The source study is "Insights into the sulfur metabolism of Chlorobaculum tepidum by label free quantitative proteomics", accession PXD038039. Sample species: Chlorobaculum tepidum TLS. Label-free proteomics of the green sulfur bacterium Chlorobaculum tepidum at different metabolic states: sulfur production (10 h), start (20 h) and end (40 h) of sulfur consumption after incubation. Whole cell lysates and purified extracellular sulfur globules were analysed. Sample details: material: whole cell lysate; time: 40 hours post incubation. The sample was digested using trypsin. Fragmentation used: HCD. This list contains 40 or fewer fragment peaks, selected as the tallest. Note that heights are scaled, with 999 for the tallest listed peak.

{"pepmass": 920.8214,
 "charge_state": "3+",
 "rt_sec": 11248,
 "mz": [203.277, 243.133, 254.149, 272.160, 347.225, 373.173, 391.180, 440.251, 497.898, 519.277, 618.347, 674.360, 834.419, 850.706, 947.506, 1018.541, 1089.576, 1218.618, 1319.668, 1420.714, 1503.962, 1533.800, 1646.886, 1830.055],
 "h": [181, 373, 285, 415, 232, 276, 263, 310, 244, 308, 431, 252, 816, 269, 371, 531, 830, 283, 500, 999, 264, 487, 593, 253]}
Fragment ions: y3 391.180; y4 519.277; y5 618.347; y7 834.419; y8 947.506; y9 1018.541; y10 1089.576; y11 1218.618; y12 1319.668; y13 1420.714; y14 1533.800; y15 1646.886; b3 272.160; y3-H2O 373.173; b3-H2O 254.149; internal-LE 243.133
Possible identities:
1. SALENAASVASILLTTEAAITDVKEDK (prob. 0.99)
Modifications: none; Error: -0.6 ppm; Cleavages seen: 13 of 26; From protein: Chaperonin GroEL (groEL, Q8KF02); Protein's organism: Chlorobaculum tepidum; Residues the ladder does not order: S1-L3, E4-I12, T21-D22, E25-K27